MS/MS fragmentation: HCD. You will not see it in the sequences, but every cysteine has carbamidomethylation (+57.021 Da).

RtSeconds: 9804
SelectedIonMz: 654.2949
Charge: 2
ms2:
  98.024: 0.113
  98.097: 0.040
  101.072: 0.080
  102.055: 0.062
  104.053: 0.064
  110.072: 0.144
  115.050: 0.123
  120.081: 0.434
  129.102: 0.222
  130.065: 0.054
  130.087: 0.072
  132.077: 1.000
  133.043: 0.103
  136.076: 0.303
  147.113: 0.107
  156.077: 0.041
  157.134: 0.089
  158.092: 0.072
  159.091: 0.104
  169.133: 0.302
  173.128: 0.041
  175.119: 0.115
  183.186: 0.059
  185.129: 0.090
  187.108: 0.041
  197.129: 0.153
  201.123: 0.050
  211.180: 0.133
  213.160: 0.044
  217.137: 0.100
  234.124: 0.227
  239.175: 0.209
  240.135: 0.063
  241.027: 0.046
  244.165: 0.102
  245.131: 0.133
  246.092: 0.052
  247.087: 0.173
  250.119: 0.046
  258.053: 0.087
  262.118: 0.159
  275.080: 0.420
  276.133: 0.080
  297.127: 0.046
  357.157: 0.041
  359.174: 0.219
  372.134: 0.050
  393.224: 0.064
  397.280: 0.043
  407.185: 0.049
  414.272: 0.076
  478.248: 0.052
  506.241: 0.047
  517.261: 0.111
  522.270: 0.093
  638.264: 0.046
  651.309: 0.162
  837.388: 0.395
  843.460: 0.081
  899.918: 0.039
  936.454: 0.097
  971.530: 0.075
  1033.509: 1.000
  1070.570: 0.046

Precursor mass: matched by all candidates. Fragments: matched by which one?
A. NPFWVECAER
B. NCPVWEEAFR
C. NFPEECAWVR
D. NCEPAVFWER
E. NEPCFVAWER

B, peptide NCPVWEEAFR. The b and y ion matches total 2 for A, 10 for B, 3 for C, 4 for D and 1 for E.

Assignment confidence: 0.99
Peak labels: 102.055 imm E | 120.081 imm F | 133.043 imm C(cam) | 158.092 y1-NH3 | 159.091 imm W | 175.119 y1 | 247.087 a2 | 258.053 b2-NH3 | 275.080 b2 | 357.157 internal-CPV | 372.134 b3 | 393.224 y3 | 517.261 y8(2+) | 522.270 y4 | 651.309 y5 | 837.388 y6 | 936.454 y7 | 1033.509 y8